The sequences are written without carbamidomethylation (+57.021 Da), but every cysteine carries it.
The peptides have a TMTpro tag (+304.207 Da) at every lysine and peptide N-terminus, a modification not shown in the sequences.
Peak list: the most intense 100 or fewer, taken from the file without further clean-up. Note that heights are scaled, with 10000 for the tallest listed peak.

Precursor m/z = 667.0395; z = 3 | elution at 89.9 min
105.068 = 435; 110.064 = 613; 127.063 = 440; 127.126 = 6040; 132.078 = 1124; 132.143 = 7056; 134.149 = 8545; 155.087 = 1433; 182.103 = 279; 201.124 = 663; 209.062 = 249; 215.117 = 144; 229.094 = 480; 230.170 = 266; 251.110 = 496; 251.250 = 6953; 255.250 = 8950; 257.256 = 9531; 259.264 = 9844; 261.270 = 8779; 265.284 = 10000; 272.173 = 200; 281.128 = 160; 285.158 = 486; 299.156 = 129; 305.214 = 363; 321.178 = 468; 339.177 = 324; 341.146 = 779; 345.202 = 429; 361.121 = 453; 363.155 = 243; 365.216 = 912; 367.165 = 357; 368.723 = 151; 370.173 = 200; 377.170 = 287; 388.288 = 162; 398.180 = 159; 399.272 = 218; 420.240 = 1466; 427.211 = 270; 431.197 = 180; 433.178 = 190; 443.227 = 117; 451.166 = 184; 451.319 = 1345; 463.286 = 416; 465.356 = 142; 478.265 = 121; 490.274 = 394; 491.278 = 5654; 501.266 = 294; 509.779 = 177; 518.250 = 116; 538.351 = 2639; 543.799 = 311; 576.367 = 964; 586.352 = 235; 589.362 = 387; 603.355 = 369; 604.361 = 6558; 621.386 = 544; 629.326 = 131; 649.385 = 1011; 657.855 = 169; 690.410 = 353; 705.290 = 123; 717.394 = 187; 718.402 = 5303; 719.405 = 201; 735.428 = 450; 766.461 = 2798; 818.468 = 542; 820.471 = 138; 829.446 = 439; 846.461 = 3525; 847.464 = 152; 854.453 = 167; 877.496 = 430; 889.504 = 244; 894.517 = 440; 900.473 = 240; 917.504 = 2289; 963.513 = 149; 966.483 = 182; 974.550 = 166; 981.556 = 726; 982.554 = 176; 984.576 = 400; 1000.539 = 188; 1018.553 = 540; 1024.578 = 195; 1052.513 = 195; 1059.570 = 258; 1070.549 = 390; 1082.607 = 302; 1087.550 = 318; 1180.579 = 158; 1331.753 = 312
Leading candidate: DALNQATSQVESK - firm
PTMs: only the fixed ones | Chemical formula: C72[13C]14H145N19[15N]4O30 | Monoisotopic mass: 1998.0879 Da | Precursor error: +4.4 ppm | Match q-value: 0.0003 | Residues whose order the peaks leave open: V10-E11
Fragment annotation:
451.319,y1+
538.351,y2+
766.461,y4+
894.517,y5+
981.556,y6+
1082.607,y7+
420.240,b1+
491.278,b2+
604.361,b3+
718.402,b4+
846.461,b5+
917.504,b6+
1018.553,b7+
649.385,y3-H2O+
877.496,y5-NH3+
586.352,b3-H2O+
900.473,b6-NH3+
1000.539,b7-H2O+
463.286,a2+
576.367,a3+
690.410,a4+
818.468,a5+
889.504,a6+
305.214,tag ion
127.126,tag reporter
132.143,tag reporter
134.149,tag reporter
719.405,b4+ M+1
847.464,b5+ M+1
982.554,y6+ M+1

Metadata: Sample organism: Cricetulus griseus. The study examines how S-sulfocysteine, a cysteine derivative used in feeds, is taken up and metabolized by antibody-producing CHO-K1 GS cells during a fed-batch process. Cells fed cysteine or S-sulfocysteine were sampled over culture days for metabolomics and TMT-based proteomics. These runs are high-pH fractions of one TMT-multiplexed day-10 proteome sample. Conditions of this sample: run type: fraction series; strain: CHO-K1 GS; material: cells; extract: tryptic peptides, high pH reversed-phase fraction; fraction: fraction 2. Protein cleavage by trypsin. Tandem mass spectra were obtained on timsTOF Pro.